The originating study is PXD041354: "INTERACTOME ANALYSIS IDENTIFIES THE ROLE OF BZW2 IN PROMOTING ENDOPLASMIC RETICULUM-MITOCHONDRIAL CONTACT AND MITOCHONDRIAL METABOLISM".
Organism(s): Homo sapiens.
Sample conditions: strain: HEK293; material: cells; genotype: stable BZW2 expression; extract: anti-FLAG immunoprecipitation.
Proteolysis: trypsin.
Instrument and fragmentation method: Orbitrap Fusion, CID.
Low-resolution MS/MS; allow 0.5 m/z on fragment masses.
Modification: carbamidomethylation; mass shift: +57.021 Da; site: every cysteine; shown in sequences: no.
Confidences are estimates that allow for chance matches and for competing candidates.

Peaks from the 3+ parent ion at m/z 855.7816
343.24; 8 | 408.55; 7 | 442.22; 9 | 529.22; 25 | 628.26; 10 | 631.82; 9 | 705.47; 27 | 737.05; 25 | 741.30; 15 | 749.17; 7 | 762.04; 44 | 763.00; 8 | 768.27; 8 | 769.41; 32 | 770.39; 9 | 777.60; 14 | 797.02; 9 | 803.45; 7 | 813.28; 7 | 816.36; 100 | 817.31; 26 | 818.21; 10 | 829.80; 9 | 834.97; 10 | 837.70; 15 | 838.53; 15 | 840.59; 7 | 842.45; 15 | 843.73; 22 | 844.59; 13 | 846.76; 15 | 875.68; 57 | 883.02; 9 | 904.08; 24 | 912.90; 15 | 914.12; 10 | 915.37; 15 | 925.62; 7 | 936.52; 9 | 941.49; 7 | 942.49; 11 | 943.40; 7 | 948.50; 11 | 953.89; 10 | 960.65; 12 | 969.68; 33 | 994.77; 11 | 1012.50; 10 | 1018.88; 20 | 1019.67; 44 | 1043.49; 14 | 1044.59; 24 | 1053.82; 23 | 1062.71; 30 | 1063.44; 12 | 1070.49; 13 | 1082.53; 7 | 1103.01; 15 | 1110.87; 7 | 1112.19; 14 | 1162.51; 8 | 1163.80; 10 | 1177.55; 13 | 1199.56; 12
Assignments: y3 (343.24) | y4 (442.22) | y5 (529.22) | y6 (628.26) | y7 (741.30) | y9 (941.49) | y10 (1012.50) | y17^2 (915.37) | b14^2 (777.60) | b15^2 (813.28) | b17^2 (912.90) | b18^2 (969.68) | b19^2 (1018.88) | b20^2 (1062.71) | b21^2 (1112.19) | b22^2 (1162.51) | b14-H2O^2 (768.27) | b17-H2O^2 (904.08) | b18-H2O^2 (960.65)
Leading candidate: HVVDATLQEEACSLASLLVSVTSK(+8)
Estimated confidence: 90%
Formula: C103[13C]6H185N27[15N]2O39S
Theoretical neutral mass: 2564.3247 Da
Error: -0.7 ppm
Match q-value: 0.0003
Protein: Exosome complex component RRP42 (EXOSC7, Q15024)
Protein positions: 210-233
Organism: Homo sapiens